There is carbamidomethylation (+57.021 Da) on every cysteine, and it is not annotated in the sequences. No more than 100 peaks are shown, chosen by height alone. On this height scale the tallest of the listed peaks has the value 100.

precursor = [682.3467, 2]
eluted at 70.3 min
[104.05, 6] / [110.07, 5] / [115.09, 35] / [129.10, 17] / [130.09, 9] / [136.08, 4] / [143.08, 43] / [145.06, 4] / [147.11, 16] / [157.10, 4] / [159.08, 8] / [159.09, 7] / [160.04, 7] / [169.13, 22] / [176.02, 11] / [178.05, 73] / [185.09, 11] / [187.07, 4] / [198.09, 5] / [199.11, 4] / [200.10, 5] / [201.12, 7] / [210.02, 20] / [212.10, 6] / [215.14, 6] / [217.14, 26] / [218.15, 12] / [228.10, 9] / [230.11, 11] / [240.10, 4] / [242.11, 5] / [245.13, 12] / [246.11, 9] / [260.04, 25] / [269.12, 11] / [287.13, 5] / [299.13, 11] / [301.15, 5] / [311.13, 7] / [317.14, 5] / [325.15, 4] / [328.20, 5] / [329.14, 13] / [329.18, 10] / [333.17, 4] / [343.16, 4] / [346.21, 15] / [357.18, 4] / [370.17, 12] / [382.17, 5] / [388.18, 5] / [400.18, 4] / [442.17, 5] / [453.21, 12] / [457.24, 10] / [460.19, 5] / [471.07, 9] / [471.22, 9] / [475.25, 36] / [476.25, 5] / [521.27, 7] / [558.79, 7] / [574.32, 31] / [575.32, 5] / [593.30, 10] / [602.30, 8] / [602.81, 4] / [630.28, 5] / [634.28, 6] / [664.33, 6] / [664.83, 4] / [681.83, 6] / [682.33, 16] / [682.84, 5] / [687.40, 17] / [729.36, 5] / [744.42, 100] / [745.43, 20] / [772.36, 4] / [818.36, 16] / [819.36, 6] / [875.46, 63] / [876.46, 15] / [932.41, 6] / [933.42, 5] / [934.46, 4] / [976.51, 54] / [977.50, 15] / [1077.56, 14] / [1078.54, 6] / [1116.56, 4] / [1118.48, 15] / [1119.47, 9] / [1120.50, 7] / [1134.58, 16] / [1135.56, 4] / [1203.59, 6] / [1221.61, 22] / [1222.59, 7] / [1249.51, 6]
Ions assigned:
ion	m/z
y1 +K	147.11
y2 +A	218.15
y3 +Q	346.21
y4 +E	475.25
y5 +V	574.32
y6 +L	687.40
y7 +G	744.42
y8 +M	875.46
y9 +T	976.51
y10 +T	1077.56
y11 +G	1134.58
y12 +S	1221.61
b2 +AA	143.08
b3 +S	230.11
b4 +G	287.13
b5 +T	388.18
y1-18	129.10
y1-17	130.09
y2-17	201.12
y3-18	328.20
y3-17	329.18
y4-18	457.24
y11-18	1116.56
y11-18^2	558.79
b3-18	212.10
b4-18	269.12
b5-18	370.17
b6-18	471.22
b9-18	772.36
a2	115.09
internal-SG	145.06
internal-AS	159.08
internal-QA	200.10
internal-SGT-18	228.10
internal-SGT	246.11
internal-EQA-18	311.13
internal-ASGT	317.14
internal-EQA	329.14
internal-VEQ	357.18
imm(M)	104.05
y4 iso1	476.25
y5 iso1	575.32
y7 iso1	745.43
y8 iso1	876.46
Best candidate: AASGTTMGLVEQAK
P(correct): 99%
Elemental formula: C56H98N16O21S
Theoretical neutral mass: 1362.6813 Da
Protein: Calcium/calmodulin-dependent protein kinase type II subunit beta (CAMK2B, Q13554)
Measured neutral mass: 1362.679 Da
Termini: one end was not made by the enzyme

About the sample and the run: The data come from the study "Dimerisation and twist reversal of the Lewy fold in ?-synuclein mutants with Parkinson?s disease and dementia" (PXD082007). Taxon: Homo sapiens. Sample conditions: material: brain; extract: sarkosyl-insoluble fraction; method: label-free LC-MS/MS, Q Exactive Plus. Enzyme used for proteolysis: trypsin. Fragmentation = HCD.